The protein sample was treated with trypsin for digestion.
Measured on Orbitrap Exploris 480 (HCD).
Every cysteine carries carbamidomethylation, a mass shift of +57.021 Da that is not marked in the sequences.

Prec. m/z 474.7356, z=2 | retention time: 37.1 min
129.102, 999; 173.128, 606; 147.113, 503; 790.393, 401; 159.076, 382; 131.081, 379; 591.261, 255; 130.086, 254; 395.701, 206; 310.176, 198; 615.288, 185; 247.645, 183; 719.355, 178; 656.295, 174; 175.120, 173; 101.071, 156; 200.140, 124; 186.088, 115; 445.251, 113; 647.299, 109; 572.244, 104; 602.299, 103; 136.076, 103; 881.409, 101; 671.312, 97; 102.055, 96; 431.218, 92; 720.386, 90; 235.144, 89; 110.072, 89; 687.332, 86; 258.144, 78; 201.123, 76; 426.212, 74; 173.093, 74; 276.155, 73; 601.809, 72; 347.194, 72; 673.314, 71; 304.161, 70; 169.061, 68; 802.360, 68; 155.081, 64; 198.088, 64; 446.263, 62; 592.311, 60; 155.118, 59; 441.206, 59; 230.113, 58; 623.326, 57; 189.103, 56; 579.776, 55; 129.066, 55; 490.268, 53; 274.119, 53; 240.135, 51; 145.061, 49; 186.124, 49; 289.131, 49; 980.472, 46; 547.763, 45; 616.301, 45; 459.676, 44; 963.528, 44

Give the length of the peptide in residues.
A total of 9 residues.

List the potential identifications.
- SAAKDEAEK, high, 99%

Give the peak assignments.
* 102.055 = immonium E
* 129.102 = y(1)-H2O
* 130.086 = y(1)-NH3
* 131.081 = a(2)
* 147.113 = y(1)
* 159.076 = b(2)
* 230.113 = b(3)
* 258.144 = y(2)-H2O
* 276.155 = y(2)
* 347.194 = y(3)
* 395.701 = y(7)++
* 431.218 = y(8)++
* 591.261 = y(5)
* 673.314 = b(7)
* 719.355 = y(6)
* 790.393 = y(7)
* 802.360 = b(8)

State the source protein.
Uncharacterized protein (pRL110603, Q1M5D3, Rhizobium johnstonii), residues 21 to 29; number of other genes with the same peptide: 4.

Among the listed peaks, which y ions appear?
y1, y2, y3, y5, y6, y7 and y8.

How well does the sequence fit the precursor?
Since the calculated m/z is 474.7353, the error works out to +0.7 ppm.